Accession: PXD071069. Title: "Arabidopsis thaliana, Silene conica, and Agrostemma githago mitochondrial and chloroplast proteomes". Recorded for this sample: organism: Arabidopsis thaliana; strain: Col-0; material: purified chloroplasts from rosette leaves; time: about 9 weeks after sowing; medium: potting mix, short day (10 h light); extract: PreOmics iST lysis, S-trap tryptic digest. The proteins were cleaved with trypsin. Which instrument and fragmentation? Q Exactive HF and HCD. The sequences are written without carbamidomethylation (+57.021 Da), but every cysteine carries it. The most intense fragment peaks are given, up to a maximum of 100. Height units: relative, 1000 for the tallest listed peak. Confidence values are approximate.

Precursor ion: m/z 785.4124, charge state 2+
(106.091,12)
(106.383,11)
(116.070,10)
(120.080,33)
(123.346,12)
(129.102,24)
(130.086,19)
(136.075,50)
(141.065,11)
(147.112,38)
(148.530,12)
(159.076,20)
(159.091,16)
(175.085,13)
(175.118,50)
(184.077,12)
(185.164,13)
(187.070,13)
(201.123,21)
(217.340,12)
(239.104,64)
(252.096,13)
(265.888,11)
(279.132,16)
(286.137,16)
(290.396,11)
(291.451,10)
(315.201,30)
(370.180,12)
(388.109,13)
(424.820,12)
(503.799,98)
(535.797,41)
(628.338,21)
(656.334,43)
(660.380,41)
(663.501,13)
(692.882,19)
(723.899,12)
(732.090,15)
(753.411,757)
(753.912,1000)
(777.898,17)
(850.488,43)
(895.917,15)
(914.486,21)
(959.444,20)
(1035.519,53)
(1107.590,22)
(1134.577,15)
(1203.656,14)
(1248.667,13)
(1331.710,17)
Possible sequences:
#1 GEVVDRPPVWLM(+15.99)R	strong
PTMs: oxidation on M12
Calculated mass: 1568.8133 Da
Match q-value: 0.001
Neutral mass: 1568.810 Da
Identified fragments:
ion	m/z
a2	159.076
W immonium	159.091
y1	175.118
b2	187.070
b3	286.137
y8-CH4SO²⁺	503.799
y8²⁺	535.797
a6	628.338
b6	656.334
precursor-CH4SO²⁺	753.411
precursor-CH4SO²⁺+i	753.912
y7-CH4SO	850.488
y7	914.486
b11	1248.667
b12-CH4SO	1331.710